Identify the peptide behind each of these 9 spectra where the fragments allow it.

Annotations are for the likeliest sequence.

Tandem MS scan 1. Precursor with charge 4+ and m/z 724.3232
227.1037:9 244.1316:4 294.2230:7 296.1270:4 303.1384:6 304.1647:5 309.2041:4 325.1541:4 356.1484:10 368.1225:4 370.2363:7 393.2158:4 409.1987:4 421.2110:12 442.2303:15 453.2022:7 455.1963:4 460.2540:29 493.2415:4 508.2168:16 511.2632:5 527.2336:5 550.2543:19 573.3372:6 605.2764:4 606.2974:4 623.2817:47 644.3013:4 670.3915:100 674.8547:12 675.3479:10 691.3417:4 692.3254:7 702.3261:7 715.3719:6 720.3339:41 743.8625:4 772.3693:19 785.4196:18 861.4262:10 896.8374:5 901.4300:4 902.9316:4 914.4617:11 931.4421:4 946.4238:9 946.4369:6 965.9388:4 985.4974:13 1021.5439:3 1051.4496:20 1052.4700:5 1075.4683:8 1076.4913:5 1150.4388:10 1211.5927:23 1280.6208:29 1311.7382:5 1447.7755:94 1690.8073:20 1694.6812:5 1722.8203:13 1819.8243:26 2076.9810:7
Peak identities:
304.1647 y2 +ER
460.2540 y4 +GV
573.3372 y5 +L
670.3915 y6 +P
785.4196 y7 +D
393.2158 y7^2
914.4617 y8 +E
985.4974 y9 +A
1211.5927 y11 +PE
606.2974 y11^2
1819.8243 y16
455.1963 b4
623.2817 b6 +AP
720.3339 b7 +P
409.1987 b8^2 +P
946.4238 b9 +E
1075.4683 b10 +E
1280.6208 y12-H3PO4
861.4262 y16-H3PO4^2
965.9388 y17-H2O^2
2076.9810 y19-H3PO4
508.2168 b5-H2O
605.2764 b6-H2O
303.1384 b6-H2O^2
702.3261 b7-H2O
227.1037 int(PE)
244.1316 int(DK)
356.1484 int(PEE)
421.2110 int(PPPE)
442.2303 int(PTDK)
453.2022 int(PPEE)
550.2543 int(PPPEE)
Candidate: SEHTAPPPEEPTDKS[+79.9663]PEAEDPLGVER (90%); or SEHTAPPPEEPT[+79.9663]DKSPEAEDPLGVER (10%)
Protein's organism: Homo sapiens

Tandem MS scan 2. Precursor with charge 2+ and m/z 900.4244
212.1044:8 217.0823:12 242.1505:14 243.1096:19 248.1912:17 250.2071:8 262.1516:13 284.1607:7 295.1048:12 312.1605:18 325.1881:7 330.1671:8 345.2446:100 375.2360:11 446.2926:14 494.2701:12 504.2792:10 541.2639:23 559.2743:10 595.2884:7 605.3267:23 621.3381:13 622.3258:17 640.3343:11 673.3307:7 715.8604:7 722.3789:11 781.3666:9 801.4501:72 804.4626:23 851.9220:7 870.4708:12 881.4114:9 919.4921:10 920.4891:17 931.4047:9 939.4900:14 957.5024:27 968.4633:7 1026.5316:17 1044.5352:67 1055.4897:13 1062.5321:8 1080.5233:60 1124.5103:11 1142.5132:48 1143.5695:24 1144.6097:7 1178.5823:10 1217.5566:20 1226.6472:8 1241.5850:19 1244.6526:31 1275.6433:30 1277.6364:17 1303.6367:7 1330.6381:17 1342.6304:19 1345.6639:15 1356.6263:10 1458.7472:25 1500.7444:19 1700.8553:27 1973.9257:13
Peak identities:
262.1516 y2 +SR
375.2360 y3 +I
504.2792 y4 +E
605.3267 y5 +T
801.4501 y7 +PV
1055.4897 y9 +SS[+79.9663]
1142.5132 y10 +S
1241.5850 y11 +V
1342.6304 y12 +T
217.0823 b2 +DT
330.1671 b3 +L
559.2743 b5 +QT
870.4708 y8-H3PO4
957.5024 y9-H3PO4
1044.5352 y10-H3PO4
1124.5103 y10-H2O
1244.6526 y12-H3PO4
312.1605 b3-H2O
541.2639 b5-H2O
640.3343 b6-H2O
Candidate: DTLQTVSSS[+79.9663]PVTEISR (99%)
Protein's organism: Homo sapiens

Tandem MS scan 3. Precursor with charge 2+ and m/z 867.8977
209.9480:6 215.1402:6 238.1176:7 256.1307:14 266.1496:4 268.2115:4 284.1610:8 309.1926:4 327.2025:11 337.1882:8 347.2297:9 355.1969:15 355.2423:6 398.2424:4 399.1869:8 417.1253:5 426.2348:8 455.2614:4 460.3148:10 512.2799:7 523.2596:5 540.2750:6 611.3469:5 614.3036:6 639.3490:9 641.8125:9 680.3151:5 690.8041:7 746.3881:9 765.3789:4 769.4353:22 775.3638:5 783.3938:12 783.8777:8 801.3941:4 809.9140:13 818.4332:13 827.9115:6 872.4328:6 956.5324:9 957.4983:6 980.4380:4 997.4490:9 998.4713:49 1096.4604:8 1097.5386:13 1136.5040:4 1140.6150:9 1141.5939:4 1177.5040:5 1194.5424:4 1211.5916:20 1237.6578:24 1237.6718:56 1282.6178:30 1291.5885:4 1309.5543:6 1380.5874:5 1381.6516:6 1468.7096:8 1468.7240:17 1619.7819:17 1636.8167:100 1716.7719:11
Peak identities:
347.2297 y3 +SLK
460.3148 y4 +L
872.4328 y7 +HC[+57.0215]D
1096.4604 y9 +GS[+79.9663]
1309.5543 y11 +NV
1380.5874 y12 +A
690.8041 y12^2
256.1307 b3 +APS
355.1969 b4 +V
426.2348 b5 +A
540.2750 b6 +N
639.3490 b7 +V
998.4713 y9-H3PO4
1097.5386 y10-H3PO4
1211.5916 y11-H3PO4
1282.6178 y12-H3PO4
641.8125 y12-H3PO4^2
1468.7240 y14-H3PO4
783.3938 y15-H3PO4^2
238.1176 b3-H2O
337.1882 b4-H2O
523.2596 b6-NH3
765.3789 b9-H3PO4
1177.5040 b12-H3PO4
327.2025 a4
398.2424 a5
512.2799 a6
266.1496 int(PSV-H2O)
284.1610 int(PSV)
Candidate: APSVANVGS[+79.9663]HC[+57.0215]DLSLK (99%)
Protein's organism: Homo sapiens

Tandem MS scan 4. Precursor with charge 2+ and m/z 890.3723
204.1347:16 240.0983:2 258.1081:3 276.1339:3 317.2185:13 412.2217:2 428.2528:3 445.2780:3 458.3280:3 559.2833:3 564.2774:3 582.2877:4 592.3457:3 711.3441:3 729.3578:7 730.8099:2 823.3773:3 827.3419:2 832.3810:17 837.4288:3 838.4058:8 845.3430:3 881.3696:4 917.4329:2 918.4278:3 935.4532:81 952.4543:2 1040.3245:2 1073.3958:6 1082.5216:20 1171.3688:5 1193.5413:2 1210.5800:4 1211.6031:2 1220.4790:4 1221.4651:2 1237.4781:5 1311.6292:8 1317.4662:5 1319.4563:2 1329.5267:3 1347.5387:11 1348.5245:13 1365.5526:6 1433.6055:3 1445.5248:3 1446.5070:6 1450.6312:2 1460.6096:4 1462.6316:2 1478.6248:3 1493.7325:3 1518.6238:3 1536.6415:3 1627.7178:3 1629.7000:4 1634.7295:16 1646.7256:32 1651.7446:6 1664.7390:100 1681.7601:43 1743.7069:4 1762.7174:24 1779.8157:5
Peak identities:
204.1347 y2 +GK
317.2185 y3 +I
445.2780 y4 +Q
592.3457 y5 +F
837.4288 y7 +NM
952.4543 y8 +D
428.2528 y4-NH3
845.3430 b8-H3PO4
1040.3245 b9-NH3
1171.3688 b10-NH3
1317.4662 b11-H2O
1365.5526 b12-H3PO4
1445.5248 b12-H2O
1446.5070 b12-NH3
1478.6248 b13-H3PO4
881.3696 prec-H2O^2
Candidate: QS[+79.9663]SSSRDDNMFQIGK (40%); or QSSS[+79.9663]SRDDNMFQIGK (20%); or QSS[+79.9663]SSRDDNMFQIGK (15%); or QSSSS[+79.9663]RDDNMFQIGK (15%)
Protein's organism: Homo sapiens

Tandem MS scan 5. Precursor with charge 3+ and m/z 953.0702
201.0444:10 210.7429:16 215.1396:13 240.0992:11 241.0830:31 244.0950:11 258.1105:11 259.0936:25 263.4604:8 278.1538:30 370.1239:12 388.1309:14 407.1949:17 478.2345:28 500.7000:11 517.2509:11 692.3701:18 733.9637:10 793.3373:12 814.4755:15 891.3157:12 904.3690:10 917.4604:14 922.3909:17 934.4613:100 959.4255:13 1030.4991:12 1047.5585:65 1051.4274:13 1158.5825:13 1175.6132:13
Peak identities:
278.1538 y2 +MK
407.1949 y3 +E
478.2345 y4 +A
692.3701 y6 +TL
934.4613 y8 +NQ
1047.5585 y9 +L
1175.6132 y10 +Q
1158.5825 y10-NH3
891.3157 b7-NH3
215.1396 int(TL)
240.0992 int(EQ-H2O)
241.0830 int(EE-H2O)
258.1105 int(EQ)
259.0936 int(EE)
Candidate: QPS[+79.9663]KEEEEEEEEEQLNQTLAEMK (90%)
Protein's organism: Homo sapiens

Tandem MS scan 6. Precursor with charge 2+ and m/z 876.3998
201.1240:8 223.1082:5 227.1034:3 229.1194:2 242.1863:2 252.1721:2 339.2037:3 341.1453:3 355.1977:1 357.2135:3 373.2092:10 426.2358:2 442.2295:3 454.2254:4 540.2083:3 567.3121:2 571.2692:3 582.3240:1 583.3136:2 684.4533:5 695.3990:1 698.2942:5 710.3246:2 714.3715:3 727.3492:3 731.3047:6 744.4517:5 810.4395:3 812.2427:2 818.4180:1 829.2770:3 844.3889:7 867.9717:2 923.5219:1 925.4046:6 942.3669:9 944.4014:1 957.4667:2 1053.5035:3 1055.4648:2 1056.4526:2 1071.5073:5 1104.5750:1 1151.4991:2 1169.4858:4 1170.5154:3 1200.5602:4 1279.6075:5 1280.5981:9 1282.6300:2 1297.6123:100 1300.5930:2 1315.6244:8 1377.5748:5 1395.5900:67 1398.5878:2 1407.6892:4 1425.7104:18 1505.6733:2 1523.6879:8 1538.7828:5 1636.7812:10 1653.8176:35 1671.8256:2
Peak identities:
373.2092 y3 +PEK
540.2083 y4 +S[+79.9663]
829.2770 y6 +C[+57.0215]E
942.3669 y7 +L
1169.4858 y9 +NI
1395.5900 y11 +PE
698.2942 y11^2
1523.6879 y12 +K
1636.7812 y13 +L
229.1194 b2 +DL
357.2135 b3 +K
583.3136 b5 +PE
810.4395 b7 +NI
923.5219 b8 +L
355.1977 y3-H2O
442.2295 y4-H3PO4
571.2692 y5-H3PO4
731.3047 y6-H3PO4
844.3889 y7-H3PO4
957.4667 y8-H3PO4
1071.5073 y9-H3PO4
1200.5602 y10-H3PO4
1297.6123 y11-H3PO4
1377.5748 y11-H2O
1425.7104 y12-H3PO4
1505.6733 y12-H2O
1538.7828 y13-H3PO4
339.2037 b3-H2O
201.1240 a2
227.1034 int(PE)
242.1863 int(LK)
341.1453 int(PEN)
567.3121 int(PENIL)
727.3492 int(PENILC[+57.0215])
Candidate: DLKPENILC[+57.0215]ES[+79.9663]PEK (99%)
Protein's organism: Homo sapiens

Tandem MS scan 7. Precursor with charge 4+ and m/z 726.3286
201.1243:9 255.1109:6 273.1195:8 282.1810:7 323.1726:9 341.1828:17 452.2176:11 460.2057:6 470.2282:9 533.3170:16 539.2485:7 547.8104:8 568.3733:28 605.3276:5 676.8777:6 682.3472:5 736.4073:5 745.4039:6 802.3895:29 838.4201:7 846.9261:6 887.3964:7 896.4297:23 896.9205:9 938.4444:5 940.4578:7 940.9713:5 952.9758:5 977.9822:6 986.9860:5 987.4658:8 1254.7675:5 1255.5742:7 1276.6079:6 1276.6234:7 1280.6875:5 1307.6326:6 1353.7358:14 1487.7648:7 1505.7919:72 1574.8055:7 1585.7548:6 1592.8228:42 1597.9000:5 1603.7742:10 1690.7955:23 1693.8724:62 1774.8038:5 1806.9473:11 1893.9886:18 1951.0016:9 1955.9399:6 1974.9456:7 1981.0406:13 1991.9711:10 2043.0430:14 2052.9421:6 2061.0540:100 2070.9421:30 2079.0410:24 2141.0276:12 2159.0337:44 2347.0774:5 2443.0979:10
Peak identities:
1276.6079 y11
887.3964 y15^2
2070.9421 y18 +PSL
2443.0979 y22
201.1243 b2 +LS
460.2057 b5 +SGD
938.4444 y17-H3PO4^2
2052.9421 y18-H2O
986.9860 y18-H3PO4^2
539.2485 b6-H2O
1955.9399 b20-H3PO4
Candidate: LSSGDPSTSPSLSQTT[+79.9663]PSKDTDDQSRK (40%); or LSSGDPSTSPSLSQT[+79.9663]TPSKDTDDQSRK (25%); or LSSGDPSTSPSLS[+79.9663]QTTPSKDTDDQSRK (15%)
Protein's organism: Homo sapiens

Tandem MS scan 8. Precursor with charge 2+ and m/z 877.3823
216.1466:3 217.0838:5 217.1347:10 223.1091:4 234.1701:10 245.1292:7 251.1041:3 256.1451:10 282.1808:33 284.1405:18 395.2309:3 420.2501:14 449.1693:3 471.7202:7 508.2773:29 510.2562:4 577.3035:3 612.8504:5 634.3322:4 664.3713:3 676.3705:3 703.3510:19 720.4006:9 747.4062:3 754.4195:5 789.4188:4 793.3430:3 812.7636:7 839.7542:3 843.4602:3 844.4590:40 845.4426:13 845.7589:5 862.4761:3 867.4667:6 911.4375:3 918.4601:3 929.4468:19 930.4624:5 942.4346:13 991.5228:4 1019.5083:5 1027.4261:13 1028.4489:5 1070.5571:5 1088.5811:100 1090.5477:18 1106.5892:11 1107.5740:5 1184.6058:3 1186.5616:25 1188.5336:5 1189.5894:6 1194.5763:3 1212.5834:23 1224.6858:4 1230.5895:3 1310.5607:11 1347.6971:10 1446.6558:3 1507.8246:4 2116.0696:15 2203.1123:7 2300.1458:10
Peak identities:
395.2309 y3 +FTK
510.2562 y4 +D
720.4006 y6 +PL
1188.5336 y10
251.1041 b2 +YS
789.4188 y7-H3PO4
918.4601 y8-H3PO4
1019.5083 y9-H3PO4
1090.5477 y10-H3PO4
1189.5894 y11-H3PO4
703.3510 y13-H3PO4^2
449.1693 b4-H2O
223.1091 a2
Candidate: YSSEVATES[+79.9663]PLDFTK (85%)
Protein's organism: Homo sapiens

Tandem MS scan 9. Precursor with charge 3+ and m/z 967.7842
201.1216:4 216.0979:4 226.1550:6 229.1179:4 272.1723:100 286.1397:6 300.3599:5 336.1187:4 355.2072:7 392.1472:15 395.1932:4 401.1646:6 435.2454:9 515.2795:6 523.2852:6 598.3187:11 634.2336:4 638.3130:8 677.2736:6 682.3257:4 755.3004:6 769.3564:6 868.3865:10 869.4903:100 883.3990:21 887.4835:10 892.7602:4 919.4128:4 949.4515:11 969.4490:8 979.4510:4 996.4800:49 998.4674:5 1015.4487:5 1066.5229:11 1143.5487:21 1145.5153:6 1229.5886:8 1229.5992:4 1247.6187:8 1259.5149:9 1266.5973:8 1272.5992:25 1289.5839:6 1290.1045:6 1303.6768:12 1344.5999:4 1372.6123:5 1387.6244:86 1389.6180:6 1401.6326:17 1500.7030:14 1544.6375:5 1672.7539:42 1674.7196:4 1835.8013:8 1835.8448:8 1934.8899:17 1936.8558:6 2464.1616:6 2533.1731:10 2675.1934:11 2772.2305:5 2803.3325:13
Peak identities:
272.1723 y2 +PR
682.3257 y5 +TKT[+79.9663]
1066.5229 y9
1229.5886 y10 +Y
1344.5999 y11 +D
1401.6326 y12 +G
226.1550 b2 +KP
523.2852 b5 +PEA
638.3130 b6 +D
769.3564 b7 +M
883.3990 b8 +N
996.4800 b9 +I
1143.5487 b10 +F
1272.5992 b11 +E
1387.6244 b12 +D
1500.7030 b13 +I
1672.7539 b15 +GD
1835.8013 b16 +Y
1934.8899 b17 +V
355.2072 y3-H3PO4
869.4903 y8-H3PO4
949.4515 y8-H2O
435.2454 y8-H3PO4^2
1303.6768 y12-H3PO4
979.4510 b9-NH3
1266.5973 b23-H3PO4^2
201.1216 int(DI-CO)
229.1179 int(DI)
286.1397 int(DIG)
336.1187 int(GDY)
392.1472 int(FED)
395.1932 int(PPEA)
401.1646 int(DIGD)
515.2795 int(PSTTK)
Candidate: KPPEADMNIFEDIGDYVPSTTKT[+79.9663]PR (98%)
Protein's organism: Homo sapiens

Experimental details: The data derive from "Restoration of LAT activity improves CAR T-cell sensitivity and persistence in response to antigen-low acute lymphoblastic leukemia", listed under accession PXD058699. Sample organism: Homo sapiens. Digestion: trypsin. Mass spectrometer: Q Exactive HF-X. Processing: isotope clusters collapsed and converted to charge 1; other peaks left as measured.